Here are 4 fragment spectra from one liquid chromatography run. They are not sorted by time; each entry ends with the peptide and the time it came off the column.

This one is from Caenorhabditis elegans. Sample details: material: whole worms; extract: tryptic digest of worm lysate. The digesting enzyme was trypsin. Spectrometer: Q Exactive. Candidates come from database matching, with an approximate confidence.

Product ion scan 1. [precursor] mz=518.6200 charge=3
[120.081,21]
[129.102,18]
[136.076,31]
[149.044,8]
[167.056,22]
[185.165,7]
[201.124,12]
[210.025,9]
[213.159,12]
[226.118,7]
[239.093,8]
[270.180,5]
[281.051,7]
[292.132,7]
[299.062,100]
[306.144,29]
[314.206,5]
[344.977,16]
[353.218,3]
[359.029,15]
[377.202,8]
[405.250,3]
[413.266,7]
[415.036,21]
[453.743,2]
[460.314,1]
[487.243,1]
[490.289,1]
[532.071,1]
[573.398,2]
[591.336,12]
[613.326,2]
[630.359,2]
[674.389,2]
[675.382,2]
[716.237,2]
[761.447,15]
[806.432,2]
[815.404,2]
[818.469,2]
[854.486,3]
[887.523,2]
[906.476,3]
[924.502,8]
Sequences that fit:
1. YKIPQYGITLTEK	90%
Fragment matches: 136.076 Imm-Y, 129.102 y1-H2O, 761.447 y7, 591.336 y5, 377.202 y3, 924.502 y8, 405.250 b3, 453.743 y8-H2O++, 630.359 b5, 613.326 b5-NH3, 490.289 y4
Recorded at 86.7 min

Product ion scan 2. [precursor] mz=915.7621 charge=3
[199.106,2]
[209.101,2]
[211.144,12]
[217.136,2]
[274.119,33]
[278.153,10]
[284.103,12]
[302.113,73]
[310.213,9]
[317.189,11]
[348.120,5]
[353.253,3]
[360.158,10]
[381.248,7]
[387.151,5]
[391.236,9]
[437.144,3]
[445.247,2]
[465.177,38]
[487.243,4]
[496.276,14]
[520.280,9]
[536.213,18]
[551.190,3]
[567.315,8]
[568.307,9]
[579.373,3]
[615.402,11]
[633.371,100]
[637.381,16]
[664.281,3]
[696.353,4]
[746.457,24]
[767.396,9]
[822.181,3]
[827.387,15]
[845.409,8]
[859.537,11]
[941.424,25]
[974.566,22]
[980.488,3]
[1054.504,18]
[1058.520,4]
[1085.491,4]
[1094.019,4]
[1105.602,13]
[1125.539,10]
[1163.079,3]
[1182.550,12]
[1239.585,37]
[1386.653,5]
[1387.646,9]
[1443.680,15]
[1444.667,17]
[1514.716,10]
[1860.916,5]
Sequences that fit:
1. DWYAPIVADAEAGFGGALNC(+57.02)FELMK	99%
Fragment matches: 302.113 b2, 465.177 b3, 1239.585 y11, 274.119 a2, 941.424 y7, 1054.504 y8, 536.213 b4, 827.387 y6, 1443.680 y13, 496.276 PIVAD internal, 211.144 PI internal, 1182.550 y10, 284.103 b2-H2O, 278.153 y2, 1125.539 y9, 1514.716 y14, 520.280 y4, 310.213 PIV internal, 391.236 y3, 845.409 b7, 567.315 PIVADA internal, 381.248 APIV internal, 387.151 ADAE internal, 1386.653 y12, 551.190 NC(+57.02)FE internal, 445.247 YAPI internal
Recorded at 220.5 min

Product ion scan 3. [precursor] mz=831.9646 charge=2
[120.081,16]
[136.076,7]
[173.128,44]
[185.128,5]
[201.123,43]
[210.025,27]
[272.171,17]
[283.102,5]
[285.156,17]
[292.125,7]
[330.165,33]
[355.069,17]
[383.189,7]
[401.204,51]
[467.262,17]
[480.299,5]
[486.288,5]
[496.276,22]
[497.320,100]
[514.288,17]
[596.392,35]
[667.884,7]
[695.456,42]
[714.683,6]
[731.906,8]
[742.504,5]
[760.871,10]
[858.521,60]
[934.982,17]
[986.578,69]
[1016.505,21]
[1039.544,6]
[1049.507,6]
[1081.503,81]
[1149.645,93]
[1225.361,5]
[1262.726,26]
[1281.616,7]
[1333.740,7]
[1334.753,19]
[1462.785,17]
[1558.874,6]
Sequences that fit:
1. TVEALYQYVVPKPR	99%
Fragment matches: 497.320 y4, 1149.645 y9, 986.578 y8, 858.521 y7, 401.204 b4, 173.128 a2, 201.123 b2, 695.456 y6, 596.392 y5, 330.165 b3, 1262.726 y10, 496.276 b5-H2O, 272.171 y2, 514.288 b5, 731.906 y12++, 136.076 Imm-Y, 383.189 b4-H2O, 185.128 AL internal
Recorded at 100.0 min

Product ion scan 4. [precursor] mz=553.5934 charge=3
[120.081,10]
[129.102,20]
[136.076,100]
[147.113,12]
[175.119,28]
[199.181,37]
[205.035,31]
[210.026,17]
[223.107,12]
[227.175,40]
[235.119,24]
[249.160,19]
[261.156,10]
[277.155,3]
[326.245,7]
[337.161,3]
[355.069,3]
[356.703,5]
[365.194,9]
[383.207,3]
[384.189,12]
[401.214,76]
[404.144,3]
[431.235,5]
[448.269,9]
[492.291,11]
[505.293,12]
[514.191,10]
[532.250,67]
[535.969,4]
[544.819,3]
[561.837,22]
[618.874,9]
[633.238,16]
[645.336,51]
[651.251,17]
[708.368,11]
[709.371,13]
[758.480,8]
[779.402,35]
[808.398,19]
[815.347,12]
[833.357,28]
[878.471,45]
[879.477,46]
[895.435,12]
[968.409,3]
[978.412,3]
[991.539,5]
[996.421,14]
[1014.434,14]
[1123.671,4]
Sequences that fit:
1. HPWDDISYIMPER	99%
Fragment matches: 136.076 Imm-Y, 401.214 y3, 532.250 y4, 645.336 y5, 833.357 b7-H2O, 175.119 y1, 235.119 b2, 249.160 YI-CO internal, 808.398 y6, 651.251 b5, 633.238 b5-H2O, 1014.434 b8, 996.421 b8-H2O, 895.435 y7, 384.189 y3-NH3, 514.191 PWDD internal, 383.207 y3-H2O, 277.155 YI internal
Likely interfering peptide: ILVATDLFGR (2+), giving 227.175 b2, 326.245 b3, 492.291 y4, 708.368 y6, 779.402 y7, 878.471 y8
Recorded at 120.9 min